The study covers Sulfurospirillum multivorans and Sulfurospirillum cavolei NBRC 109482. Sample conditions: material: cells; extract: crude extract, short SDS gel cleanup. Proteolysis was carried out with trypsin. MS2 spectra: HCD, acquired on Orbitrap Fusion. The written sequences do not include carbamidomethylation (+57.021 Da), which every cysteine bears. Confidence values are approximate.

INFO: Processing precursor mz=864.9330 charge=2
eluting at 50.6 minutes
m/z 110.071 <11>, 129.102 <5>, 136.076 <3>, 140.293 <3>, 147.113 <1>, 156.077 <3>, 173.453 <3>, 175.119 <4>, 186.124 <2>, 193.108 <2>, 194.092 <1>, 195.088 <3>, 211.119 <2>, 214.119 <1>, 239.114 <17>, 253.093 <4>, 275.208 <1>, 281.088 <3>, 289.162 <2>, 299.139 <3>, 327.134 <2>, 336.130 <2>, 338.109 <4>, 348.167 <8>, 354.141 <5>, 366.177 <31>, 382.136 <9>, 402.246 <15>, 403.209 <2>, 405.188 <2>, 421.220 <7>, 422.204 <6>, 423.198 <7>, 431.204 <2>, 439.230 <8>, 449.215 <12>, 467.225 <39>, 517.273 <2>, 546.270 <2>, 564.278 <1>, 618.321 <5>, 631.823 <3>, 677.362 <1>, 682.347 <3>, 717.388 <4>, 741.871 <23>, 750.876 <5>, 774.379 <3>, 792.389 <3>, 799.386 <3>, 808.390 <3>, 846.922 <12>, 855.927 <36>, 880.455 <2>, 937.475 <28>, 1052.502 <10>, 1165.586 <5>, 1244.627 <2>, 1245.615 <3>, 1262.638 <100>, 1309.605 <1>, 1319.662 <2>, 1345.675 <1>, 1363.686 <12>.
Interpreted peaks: [(175.119, "y1 +R"), (289.162, "y2 +N"), (402.246, "y3 +L"), (517.273, "y4 +D"), (618.321, "y5 +T"), (717.388, "y6 +V"), (880.455, "y7 +Y"), (937.475, "y8 +G"), (1052.502, "y9 +D"), (1165.586, "y10 +I"), (1262.638, "y11 +P"), (631.823, "y11 2+"), (1363.686, "y12 +T"), (682.347, "y12 2+"), (750.876, "y13 2+ +H"), (808.390, "y14 2+ +D"), (366.177, "b3 +IDH"), (467.225, "b4 +T"), (564.278, "b5 +P"), (677.362, "b6 +I"), (792.389, "b7 +D"), (1244.627, "y11-H2O"), (1245.615, "y11-NH3"), (1345.675, "y12-H2O"), (741.871, "y13-H2O 2+"), (799.386, "y14-H2O 2+"), (348.167, "b3-H2O"), (449.215, "b4-H2O"), (546.270, "b5-H2O"), (774.379, "b7-H2O"), (1309.605, "b12-H2O"), (439.230, "a4"), (855.927, "parent-H2O 2+"), (211.119, "int HT-CO"), (239.114, "int HT"), (253.093, "int DH"), (336.130, "int DHT-H2O"), (354.141, "int DHT"), (110.071, "H immonium"), (136.076, "Y immonium")]
Proposed sequence: IDHTPIDGYVTDLNR, probability 99%
Modified residues: none
Monoisotopic mass: 1727.8479 Da
Precursor error: +2.1 ppm
Explained intensity: 83%
Precursor neutral mass: 1727.851 Da
Order not fixed by the main ion series: none